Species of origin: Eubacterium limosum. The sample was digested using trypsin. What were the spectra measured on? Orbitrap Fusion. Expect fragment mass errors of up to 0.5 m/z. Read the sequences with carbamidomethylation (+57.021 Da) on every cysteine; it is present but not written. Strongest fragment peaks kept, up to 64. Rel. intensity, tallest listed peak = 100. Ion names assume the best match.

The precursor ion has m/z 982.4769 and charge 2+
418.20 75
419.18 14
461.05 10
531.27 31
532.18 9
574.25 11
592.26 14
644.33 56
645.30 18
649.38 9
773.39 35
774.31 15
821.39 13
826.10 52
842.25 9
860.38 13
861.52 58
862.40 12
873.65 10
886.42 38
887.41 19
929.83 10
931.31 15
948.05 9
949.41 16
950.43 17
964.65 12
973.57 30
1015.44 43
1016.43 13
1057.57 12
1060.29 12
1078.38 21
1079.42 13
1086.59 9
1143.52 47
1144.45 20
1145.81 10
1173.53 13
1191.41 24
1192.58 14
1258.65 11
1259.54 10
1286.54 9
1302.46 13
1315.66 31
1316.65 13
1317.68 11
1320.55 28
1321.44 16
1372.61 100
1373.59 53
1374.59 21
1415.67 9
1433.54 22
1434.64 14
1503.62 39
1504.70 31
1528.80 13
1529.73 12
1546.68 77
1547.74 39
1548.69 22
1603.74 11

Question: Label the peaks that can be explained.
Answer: y4 = 418.20; y5 +I = 531.27; y6 +L = 644.33; y7 +E = 773.39; y8 +L = 886.42; y9 +E = 1015.44; y10 +A = 1086.59; y11 +G = 1143.52; y12 +D = 1258.65; y13 +G = 1315.66; y14 +G = 1372.61; y15 +M = 1503.62; y16^2 +F = 826.10; y17^2 +A = 861.52; b4 = 461.05; b5 +M = 592.26; b8 +GGD = 821.39; b10 +GA = 949.41; b11 +E = 1078.38; b12 +L = 1191.41; b13 +E = 1320.55; b14 +L = 1433.54; b15 +I = 1546.68; b16 +G = 1603.74; b5-H2O = 574.25; b9-H2O = 860.38; b10-H2O = 931.31; b11-H2O = 1060.29; b12-H2O = 1173.53; b13-H2O = 1302.46; b14-H2O = 1415.67; b6 or y13-H2O^2 = 649.38; precursor-H2O^2 = 973.57; y4 isotope = 419.18; y5 isotope = 532.18; y6 isotope = 645.30; y7 isotope = 774.31; y8 isotope = 887.41; y9 isotope = 1016.43; b11 isotope = 1079.42; y11 isotope = 1144.45; b12 isotope = 1192.58; y12 isotope = 1259.54; y13 isotope = 1316.65; b13 isotope = 1321.44; y14 isotope = 1373.59; b14 isotope = 1434.64; y15 isotope = 1504.70; b15 isotope = 1547.74

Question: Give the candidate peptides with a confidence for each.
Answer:
1) EIAFMGGDGAELELIGDAR [very strong]

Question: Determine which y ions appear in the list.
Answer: y4, y5, y6, y7, y8, y9, y10, y11, y12, y13, y14, y15, y16 and y17.

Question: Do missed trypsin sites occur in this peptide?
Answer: No, none.

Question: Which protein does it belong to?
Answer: VOC family protein (PTZ04_19520, A0ABT5UU17), residues 55 to 73; the same sequence is also encoded elsewhere (other genes: 1).

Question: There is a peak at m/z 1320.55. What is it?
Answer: The signal at m/z 1320.55 is annotated b13: the first 13 residues (EIAFMGGDGAELE), charge 1+.